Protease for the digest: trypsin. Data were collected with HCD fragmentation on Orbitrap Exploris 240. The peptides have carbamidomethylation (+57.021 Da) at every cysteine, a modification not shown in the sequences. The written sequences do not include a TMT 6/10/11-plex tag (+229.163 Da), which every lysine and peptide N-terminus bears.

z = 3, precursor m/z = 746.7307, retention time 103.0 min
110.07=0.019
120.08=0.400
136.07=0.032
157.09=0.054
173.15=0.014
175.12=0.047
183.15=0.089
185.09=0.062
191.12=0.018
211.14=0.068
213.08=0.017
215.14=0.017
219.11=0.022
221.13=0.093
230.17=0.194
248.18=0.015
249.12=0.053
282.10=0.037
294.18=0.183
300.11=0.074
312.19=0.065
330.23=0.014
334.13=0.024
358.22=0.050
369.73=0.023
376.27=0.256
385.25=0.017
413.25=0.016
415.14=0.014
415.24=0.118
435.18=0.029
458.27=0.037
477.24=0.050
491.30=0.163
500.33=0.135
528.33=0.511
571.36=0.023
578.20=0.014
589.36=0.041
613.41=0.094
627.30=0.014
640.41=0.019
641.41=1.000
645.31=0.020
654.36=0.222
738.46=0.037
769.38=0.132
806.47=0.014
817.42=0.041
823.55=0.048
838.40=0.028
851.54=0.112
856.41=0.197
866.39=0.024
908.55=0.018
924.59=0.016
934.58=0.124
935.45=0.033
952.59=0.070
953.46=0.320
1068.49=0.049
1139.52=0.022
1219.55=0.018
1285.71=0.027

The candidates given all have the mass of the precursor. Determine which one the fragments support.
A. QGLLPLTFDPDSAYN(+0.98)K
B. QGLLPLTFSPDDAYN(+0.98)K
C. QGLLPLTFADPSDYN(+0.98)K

C

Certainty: very high, 99%
Ions assigned:
Imm-F 120.08
Imm-Y 136.07
int PS-CO 157.09
int LP-CO 183.15
int PS 185.09
int FA-CO 191.12
int LP 211.14
int DP 213.08
int LT 215.14
int FA 219.11
int TF-CO 221.13
intact tag 230.17
int TF 249.12
int DPS-H2O 282.10
int PLT-H2O 294.18
int DPS 300.11
int PLT 312.19
a1 330.23
int FAD 334.13
b1 358.22
y1 376.27
int DPSD 415.14
b2 415.24
int TFAD 435.18
y6 2+ 477.24
y2 491.30
a3 500.33
b3 528.33
int PSDYN(+0.98) 578.20
a4 613.41
b4 641.41
int PLTFAD 645.31
y3 654.36
b5 738.46
y4 769.38
a6 823.55
y5-H2O 838.40
b6 851.54
y5 856.41
a7 924.59
b7-H2O 934.58
y6-H2O 935.45
b7 952.59
y6 953.46
y7 1068.49
y8 1139.52
b10 1285.71